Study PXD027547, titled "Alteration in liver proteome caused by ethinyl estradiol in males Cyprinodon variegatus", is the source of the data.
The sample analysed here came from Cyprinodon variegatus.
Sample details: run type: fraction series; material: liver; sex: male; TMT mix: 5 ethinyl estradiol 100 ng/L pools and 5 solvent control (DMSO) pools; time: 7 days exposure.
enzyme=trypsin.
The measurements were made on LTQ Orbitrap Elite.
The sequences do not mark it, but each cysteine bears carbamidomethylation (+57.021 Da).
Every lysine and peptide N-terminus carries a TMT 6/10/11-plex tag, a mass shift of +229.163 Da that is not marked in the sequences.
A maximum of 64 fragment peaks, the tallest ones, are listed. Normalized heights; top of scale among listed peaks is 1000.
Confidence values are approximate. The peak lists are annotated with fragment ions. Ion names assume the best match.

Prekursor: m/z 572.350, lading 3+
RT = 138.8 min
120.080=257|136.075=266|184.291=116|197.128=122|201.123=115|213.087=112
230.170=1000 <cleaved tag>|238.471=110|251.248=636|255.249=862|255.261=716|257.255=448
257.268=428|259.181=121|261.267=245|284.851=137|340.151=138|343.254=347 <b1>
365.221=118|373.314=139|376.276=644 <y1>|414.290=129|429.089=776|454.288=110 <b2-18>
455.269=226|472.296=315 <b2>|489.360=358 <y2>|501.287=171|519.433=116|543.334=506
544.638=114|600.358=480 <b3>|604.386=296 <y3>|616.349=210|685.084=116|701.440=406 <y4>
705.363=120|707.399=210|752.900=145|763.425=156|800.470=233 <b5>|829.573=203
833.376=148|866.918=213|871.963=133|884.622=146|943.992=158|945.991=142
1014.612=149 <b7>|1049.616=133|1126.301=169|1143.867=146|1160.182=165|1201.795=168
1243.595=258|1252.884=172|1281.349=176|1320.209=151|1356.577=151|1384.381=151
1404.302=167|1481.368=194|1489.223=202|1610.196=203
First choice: LEQISLTPDLK, probability 99%
PTMs: only the fixed ones | Calculated monoisotopic mass: 1714.0282 Da | Explained intensity: 27% | Cleavages seen: 8 of 10